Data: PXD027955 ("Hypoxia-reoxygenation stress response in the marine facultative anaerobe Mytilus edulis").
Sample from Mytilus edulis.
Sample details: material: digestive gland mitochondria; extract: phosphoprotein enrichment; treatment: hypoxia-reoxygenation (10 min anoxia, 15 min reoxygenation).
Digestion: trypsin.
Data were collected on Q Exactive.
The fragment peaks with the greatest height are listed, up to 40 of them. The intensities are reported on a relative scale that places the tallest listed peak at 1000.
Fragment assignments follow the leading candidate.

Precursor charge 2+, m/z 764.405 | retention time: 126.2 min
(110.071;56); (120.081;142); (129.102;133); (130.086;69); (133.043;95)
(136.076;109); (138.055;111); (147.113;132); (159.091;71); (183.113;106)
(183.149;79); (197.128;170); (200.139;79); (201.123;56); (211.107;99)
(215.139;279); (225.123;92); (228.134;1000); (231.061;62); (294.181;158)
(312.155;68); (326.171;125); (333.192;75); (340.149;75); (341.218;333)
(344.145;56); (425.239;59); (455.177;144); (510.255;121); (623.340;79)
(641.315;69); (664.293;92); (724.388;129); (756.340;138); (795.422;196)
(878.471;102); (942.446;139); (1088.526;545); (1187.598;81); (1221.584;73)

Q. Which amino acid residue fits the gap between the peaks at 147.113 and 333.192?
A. The gap is 186.079, which matches tryptophan (W), residue mass 186.079.

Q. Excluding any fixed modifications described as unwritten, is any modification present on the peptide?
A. No, there is none to report.

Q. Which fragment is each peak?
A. {"147.113": "y1 +K", "333.192": "y2 +W", "664.293": "y5 +TDD", "1088.526": "y9", "1187.598": "y10 +V", "228.134": "b2 +LN", "341.218": "b3 +I", "129.102": "y1-H2O", "130.086": "y1-NH3", "211.107": "b2-NH3", "200.139": "a2", "183.113": "internal VT-H2O", "197.128": "internal VP", "201.123": "internal VT", "231.061": "internal DD", "326.171": "internal PLD", "425.239": "internal VPLD", "641.315": "internal PLDVTD", "159.091": "imm W"}

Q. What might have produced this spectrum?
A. LNIVPLDVTDDWK
Confidence: secure

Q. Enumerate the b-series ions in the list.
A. b2 and b3.